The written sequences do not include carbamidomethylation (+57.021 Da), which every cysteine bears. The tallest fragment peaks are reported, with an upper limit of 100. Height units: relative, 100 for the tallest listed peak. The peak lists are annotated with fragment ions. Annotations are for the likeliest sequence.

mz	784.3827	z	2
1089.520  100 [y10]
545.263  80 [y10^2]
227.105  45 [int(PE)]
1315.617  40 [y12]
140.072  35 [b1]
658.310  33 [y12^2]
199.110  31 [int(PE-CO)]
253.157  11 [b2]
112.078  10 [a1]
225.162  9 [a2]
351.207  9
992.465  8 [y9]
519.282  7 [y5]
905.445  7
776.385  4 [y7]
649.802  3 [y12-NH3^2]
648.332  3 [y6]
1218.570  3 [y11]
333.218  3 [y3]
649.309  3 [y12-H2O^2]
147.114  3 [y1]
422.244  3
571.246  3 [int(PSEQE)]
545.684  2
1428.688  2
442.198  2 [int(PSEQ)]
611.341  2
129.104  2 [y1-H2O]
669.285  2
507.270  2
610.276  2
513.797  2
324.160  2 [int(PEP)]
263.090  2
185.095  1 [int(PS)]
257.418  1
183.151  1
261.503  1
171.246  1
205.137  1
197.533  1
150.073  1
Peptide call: (+42.01)-PLPEPSEQEGESVK (near certain, 99%)
PTMs: acetylation on the N-terminus; Molecular formula: C67H106N16O27; Calculated mass: 1566.7413 Da

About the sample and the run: Sample origin: Homo sapiens. Protease for the digest: trypsin. Note that fragmentation was by HCD.